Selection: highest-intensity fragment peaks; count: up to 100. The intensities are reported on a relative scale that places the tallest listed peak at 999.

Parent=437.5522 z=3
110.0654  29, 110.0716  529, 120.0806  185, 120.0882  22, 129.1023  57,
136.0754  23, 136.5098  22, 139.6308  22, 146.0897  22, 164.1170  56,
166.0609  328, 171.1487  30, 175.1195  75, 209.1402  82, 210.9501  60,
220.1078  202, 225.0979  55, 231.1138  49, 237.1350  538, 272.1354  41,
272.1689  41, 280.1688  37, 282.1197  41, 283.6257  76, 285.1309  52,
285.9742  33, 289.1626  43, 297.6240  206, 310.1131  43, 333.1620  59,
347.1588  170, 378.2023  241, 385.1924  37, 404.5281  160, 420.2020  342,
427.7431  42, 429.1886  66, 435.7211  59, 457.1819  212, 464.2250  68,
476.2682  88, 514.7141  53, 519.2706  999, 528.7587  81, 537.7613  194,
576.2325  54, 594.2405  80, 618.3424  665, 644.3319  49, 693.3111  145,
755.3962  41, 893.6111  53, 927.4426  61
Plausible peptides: {"VHFGN[Deamidated]HVVMNR": "99%"}
Chemical formula: C57H87N19O15S
Calculated monoisotopic mass: 1309.6350 Da
Mass error: -0.2 ppm
Intensity explained: 70%
Neutral mass: 1309.635 Da
Order not shown by the fragments: none
Fragment assignments:
- 175.1195: y1
- 289.1626: y2
- 420.2020: y3
- 519.2706: y4
- 618.3424: y5
- 755.3962: y6
- 378.2023: y6 2+
- 435.7211: y7 2+
- 927.4426: y8
- 464.2250: y8 2+
- 537.7613: y9 2+
- 404.5281: y10 3+
- 237.1350: b2
- 693.3111: b6
- 347.1588: b6 2+
- 272.1354: y2-NH3
- 110.0654: b2-H2O 2+
- 209.1402: a2
- 310.1131: int(GN[Deamidated]H)
- 457.1819: int(HFGN[Deamidated])
- 110.0716: imm(H)
- 120.0806: imm(F)

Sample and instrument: This one is from Homo sapiens. The proteins underwent trypsin digestion. MS2 fragmentation method: HCD.